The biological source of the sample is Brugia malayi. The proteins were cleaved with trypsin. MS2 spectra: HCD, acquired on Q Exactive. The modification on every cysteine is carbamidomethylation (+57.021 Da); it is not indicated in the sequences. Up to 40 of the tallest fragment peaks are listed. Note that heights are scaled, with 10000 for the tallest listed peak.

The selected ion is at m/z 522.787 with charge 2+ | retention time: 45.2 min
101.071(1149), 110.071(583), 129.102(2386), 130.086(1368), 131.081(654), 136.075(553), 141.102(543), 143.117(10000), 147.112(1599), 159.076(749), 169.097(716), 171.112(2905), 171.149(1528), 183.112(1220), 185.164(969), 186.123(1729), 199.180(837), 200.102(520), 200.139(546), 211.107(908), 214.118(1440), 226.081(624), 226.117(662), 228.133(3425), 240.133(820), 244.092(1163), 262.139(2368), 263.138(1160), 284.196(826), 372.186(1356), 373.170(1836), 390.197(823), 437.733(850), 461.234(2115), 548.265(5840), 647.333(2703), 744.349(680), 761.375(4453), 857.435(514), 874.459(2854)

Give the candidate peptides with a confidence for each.
GILNVSAQDK
Conf.: 99%
Lower-ranked matches: none close

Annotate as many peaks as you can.
y1 at 147.11 | y2 at 262.14 | y3 at 390.20 | y4 at 461.23 | y5 at 548.27 | y6 at 647.33 | y7 at 761.38 | y8 at 874.46 | y8(2+) at 437.73 | b2 at 171.11 | b3 at 284.20 | y1-H2O at 129.10 | y1-NH3 at 130.09 | y3-H2O at 372.19 | y3-NH3 at 373.17 | y7-NH3 at 744.35 | y8-NH3 at 857.44 | a2 at 143.12 | internal SA-CO at 131.08 | internal SA at 159.08 | internal NV-CO at 186.12 | internal AQ at 200.10 | internal LN-CO at 200.14 | internal NV at 214.12 | internal LN at 228.13 | internal QD at 244.09 | immonium Q at 101.07

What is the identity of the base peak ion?
m/z 143.117 is due to a2, that is, the first 2 residues (GI), charge 1+, minus CO.

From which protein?
Heat shock 70 kDa protein (HSP70, P27541), residues 483 to 492; it is shared, with other genes numbering 1.

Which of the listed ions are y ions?
y1, y2, y3, y4, y5, y6, y7 and y8.

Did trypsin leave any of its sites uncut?
None.